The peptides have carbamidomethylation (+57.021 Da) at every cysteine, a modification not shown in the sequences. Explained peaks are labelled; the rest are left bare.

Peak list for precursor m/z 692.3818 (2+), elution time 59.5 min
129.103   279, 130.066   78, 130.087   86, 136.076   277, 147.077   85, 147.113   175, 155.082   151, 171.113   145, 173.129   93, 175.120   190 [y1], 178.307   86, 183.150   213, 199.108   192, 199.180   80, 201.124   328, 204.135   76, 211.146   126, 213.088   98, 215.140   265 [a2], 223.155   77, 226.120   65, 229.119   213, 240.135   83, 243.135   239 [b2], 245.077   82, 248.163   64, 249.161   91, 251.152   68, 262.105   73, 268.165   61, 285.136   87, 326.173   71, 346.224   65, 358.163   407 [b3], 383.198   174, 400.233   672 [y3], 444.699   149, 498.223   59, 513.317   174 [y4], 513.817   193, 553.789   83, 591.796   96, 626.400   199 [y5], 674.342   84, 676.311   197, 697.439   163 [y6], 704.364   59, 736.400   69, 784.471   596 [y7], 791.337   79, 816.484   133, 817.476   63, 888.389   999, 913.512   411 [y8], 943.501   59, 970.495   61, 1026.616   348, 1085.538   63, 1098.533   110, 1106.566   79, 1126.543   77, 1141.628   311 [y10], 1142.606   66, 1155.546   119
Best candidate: LEDLESALIPQR
Probability: 99%
Formula: C60H102N16O21
Calculated mass: 1382.7405 Da
Mass error: +6.1 ppm
Explained intensity: 34%
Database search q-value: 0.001
Order taken from the database: L1-E2, P10-Q11

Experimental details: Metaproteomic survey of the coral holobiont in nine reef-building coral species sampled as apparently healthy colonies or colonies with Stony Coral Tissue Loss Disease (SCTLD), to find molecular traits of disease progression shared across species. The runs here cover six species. Enzyme: trypsin. For these measurements the instrument was Orbitrap Fusion Lumos.